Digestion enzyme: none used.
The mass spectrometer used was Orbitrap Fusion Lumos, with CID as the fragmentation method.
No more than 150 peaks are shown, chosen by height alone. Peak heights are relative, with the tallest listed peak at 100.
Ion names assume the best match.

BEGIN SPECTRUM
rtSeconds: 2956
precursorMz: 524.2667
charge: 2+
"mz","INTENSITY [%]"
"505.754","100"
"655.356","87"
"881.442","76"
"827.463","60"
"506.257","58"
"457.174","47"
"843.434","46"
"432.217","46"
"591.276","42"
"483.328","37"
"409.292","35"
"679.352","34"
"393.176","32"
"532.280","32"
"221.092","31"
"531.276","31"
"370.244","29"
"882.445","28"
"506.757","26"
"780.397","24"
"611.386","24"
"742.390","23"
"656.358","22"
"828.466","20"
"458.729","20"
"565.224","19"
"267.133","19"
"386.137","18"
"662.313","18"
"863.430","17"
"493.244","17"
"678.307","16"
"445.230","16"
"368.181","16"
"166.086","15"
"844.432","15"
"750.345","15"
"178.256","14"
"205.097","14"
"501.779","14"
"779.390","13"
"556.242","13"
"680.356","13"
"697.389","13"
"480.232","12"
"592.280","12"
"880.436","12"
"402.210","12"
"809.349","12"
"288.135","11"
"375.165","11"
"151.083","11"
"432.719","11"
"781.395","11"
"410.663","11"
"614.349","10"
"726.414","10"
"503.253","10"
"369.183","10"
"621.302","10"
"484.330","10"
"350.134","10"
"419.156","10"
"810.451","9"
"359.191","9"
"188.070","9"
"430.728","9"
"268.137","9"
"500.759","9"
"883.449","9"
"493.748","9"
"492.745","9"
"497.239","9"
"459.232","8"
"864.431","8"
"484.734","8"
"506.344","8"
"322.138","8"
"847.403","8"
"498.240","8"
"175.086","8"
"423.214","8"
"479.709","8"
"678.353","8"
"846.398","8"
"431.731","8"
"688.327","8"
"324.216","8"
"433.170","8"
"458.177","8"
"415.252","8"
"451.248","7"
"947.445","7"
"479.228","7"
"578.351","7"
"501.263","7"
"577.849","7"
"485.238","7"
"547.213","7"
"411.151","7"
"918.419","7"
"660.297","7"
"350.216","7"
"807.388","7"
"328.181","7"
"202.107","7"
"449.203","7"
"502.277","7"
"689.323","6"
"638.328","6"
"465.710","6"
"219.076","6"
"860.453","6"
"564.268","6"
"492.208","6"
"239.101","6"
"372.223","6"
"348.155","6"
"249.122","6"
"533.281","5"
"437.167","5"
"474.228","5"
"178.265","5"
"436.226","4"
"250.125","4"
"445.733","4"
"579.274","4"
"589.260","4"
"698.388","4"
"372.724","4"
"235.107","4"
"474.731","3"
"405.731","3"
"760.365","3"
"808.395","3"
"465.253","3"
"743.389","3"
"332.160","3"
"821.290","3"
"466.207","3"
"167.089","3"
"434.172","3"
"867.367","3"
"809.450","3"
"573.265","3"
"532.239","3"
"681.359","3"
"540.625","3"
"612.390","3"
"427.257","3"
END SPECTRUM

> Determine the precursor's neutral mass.
1046.519 Da, i.e. (m/z − 1.00728) × 2.

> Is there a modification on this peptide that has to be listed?
No, nothing to report.

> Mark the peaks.
205.097 is y1 +W; 655.356 is y5; 328.181 is y5^2; 742.390 is y6 +S; 445.230 is y7^2 +F; 393.176 is b4; 843.434 is b8; 638.328 is y5-NH3; 436.226 is y7-H2O^2; 288.135 is b3-H2O; 375.165 is b4-H2O; 445.733 is y7^2 13C; 656.358 is y5 13C; 743.389 is y6 13C; 844.432 is b8 13C

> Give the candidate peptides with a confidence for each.
GTFSPPKQW
How sure: 0.98
Probable co-eluting peptide: FSEQVAM[Oxidation]GY/2 at m/z 524.23, with 235.107 is b2; 239.101 is y2; 386.137 is y3; 457.174 is y4; 492.208 is b4; 556.242 is y5; 591.276 is b5; 662.313 is b6; 809.349 is b7